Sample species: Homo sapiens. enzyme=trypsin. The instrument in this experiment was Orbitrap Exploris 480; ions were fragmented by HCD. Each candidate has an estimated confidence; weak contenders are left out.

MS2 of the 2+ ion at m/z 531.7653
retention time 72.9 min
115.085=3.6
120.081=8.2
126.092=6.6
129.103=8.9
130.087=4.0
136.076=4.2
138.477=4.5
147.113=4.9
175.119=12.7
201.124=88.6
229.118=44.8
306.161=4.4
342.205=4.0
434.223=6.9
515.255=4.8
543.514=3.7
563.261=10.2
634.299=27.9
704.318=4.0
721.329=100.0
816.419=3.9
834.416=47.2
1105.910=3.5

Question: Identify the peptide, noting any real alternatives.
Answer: DLLSAEQMR
Estimated probability: 0.99

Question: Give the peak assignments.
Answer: 175.12 -> y1, 201.12 -> a2, 229.12 -> b2, 306.16 -> y2, 342.21 -> b3, 434.22 -> y3, 563.26 -> y4, 634.30 -> y5, 721.33 -> y6, 834.42 -> y7

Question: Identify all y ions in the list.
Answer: y1, y2, y3, y4, y5, y6 and y7.